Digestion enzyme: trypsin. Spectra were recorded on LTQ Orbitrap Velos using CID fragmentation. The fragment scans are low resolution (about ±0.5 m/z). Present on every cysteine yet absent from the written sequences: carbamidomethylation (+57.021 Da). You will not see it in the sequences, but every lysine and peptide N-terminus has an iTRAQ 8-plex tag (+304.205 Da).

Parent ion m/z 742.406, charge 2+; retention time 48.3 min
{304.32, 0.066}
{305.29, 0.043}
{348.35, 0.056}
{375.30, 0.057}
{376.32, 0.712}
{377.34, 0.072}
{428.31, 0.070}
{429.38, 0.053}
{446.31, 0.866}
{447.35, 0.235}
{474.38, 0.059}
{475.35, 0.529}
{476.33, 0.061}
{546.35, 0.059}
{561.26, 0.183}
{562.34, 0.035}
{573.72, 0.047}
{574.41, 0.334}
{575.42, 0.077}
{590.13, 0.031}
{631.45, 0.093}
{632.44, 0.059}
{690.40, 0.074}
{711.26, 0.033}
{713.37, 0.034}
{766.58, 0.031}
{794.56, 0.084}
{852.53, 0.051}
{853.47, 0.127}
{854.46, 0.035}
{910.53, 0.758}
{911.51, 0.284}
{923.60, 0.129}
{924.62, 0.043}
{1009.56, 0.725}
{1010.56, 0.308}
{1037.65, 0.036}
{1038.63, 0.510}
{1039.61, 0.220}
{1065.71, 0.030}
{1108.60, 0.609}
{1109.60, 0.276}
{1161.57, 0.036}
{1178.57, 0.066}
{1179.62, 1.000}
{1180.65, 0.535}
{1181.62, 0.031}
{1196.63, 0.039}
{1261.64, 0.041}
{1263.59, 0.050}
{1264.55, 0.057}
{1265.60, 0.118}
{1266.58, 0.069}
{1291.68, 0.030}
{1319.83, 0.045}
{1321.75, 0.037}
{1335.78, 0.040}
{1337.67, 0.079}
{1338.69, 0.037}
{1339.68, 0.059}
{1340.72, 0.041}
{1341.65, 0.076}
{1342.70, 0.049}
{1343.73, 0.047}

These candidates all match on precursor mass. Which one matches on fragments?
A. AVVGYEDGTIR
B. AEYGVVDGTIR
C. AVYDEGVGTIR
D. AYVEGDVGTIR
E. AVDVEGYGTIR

Answer: A (AVVGYEDGTIR). Number of matched b and y ions: 15 for A, 7 for B, 7 for C, 5 for D and 10 for E.

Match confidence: high, 99%
Fragment matches:
446.31	y4
910.53	y8
1009.56	y9
376.32	b1
1108.60	y10
475.35	b2
1038.63	b7
574.41	b3
1010.56	y9 isotope
911.51	y8 isotope
1109.60	y10 isotope
1039.61	b7 isotope
561.26	y5
923.60	b6
853.47	y7
631.45	b4
794.56	b5
575.42	b3 isotope
690.40	y6
377.34	b1 isotope
428.31	y4-H2O
1178.57	b9-H2O
476.33	b2 isotope
348.35	a1
924.62	b6 isotope
1196.63	b9
854.46	y7 isotope
562.34	y5 isotope
766.58	a5
1291.68	b10-H2O